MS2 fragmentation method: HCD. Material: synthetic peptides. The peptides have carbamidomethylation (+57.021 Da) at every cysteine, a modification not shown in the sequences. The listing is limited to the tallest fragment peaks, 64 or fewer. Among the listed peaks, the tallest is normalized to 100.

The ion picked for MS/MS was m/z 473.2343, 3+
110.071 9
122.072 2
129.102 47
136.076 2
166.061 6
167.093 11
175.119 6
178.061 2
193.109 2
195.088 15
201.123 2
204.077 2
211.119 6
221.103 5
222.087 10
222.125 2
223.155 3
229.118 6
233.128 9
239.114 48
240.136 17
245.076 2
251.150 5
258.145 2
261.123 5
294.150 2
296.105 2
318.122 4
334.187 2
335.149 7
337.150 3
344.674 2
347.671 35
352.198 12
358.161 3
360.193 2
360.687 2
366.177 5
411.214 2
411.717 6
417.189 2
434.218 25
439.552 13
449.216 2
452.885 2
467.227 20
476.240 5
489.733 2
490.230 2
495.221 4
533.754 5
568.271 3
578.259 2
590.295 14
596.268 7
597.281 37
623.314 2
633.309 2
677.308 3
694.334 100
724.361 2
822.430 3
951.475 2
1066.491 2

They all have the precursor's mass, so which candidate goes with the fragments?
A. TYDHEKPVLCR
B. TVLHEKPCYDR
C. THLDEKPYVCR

C, peptide THLDEKPYVCR. How many b and y ions match? 2 for A, 2 for B and 19 for C.

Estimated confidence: 99%
Annotation:
175.119 y1 +R
335.149 y2 +C
434.218 y3 +V
597.281 y4 +Y
694.334 y5 +P
347.671 y5²⁺
822.430 y6 +K
411.717 y6²⁺
951.475 y7 +E
476.240 y7²⁺
1066.491 y8 +D
533.754 y8²⁺
590.295 y9²⁺ +L
439.552 y10³⁺ +H
239.114 b2 +TH
352.198 b3 +L
467.227 b4 +D
596.268 b5 +E
724.361 b6 +K
411.214 b7²⁺ +P
318.122 y2-NH3
417.189 y3-NH3
677.308 y5-NH3
221.103 b2-H2O
334.187 b3-H2O
449.216 b4-H2O
578.259 b5-H2O
211.119 a2
568.271 a5
201.123 int LD-CO
223.155 int HL-CO
229.118 int LD
233.128 int PY-CO
240.136 int EK-H2O
245.076 int DE
251.150 int HL
258.145 int EK
261.123 int PY
358.161 int LDE
360.193 int PYV
366.177 int HLD
495.221 int HLDE
110.071 immonium H
136.076 immonium Y